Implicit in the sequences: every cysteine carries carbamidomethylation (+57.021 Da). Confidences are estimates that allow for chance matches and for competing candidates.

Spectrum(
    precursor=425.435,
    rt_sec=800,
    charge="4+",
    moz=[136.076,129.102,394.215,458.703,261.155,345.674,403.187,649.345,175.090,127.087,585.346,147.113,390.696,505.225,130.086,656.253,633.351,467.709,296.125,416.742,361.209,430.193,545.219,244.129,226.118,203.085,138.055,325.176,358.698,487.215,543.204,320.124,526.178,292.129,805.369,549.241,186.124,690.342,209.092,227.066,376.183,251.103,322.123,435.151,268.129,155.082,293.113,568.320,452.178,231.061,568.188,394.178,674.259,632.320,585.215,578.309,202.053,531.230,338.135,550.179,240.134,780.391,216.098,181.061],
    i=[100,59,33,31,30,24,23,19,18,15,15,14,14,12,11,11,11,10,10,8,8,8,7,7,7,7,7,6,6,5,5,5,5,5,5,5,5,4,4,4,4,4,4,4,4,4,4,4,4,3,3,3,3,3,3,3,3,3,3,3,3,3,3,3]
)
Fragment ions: 129.102 y1-H2O; 130.086 y1-NH3; 136.076 imm. Y; 147.113 y1; 186.124 int(GK); 216.098 a2; 227.066 b2-NH3; 231.061 int(DD); 244.129 y2-NH3; 261.155 y2; 293.113 b5-NH3²⁺; 345.674 y6²⁺; 376.183 y3; 394.178 y7-H2O²⁺; 403.187 y7²⁺; 430.193 int(EDGK); 458.703 y8-H2O²⁺; 467.709 y8²⁺; 487.215 b4; 505.225 y4; 549.241 y9²⁺; 585.215 b5-NH3; 690.342 y6; 805.369 y7
Rank 1: NEKDDYEDGKEDNK - confident, 99%
Theoretical neutral mass: 1697.7017 Da
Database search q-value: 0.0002
Source protein: Pre-mRNA-processing factor 39 isoform X1 (LOC113504863, A0A7E5WSK8)
Position in protein: 212-225

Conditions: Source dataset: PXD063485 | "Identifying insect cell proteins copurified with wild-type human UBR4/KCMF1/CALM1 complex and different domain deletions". The biological source of the sample is Trichoplusia ni. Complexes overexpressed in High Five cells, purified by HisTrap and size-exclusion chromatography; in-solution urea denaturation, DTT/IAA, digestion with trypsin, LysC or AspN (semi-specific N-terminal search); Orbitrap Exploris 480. Sample conditions: strain: High Five cells; material: purified recombinant human UBR4/KCMF1/CALM1 complex with copurified insect proteins; extract: HisTrap affinity and size-exclusion purification. Proteins were proteolysed with trypsin. How were the spectra acquired? On Orbitrap Exploris 480, using HCD.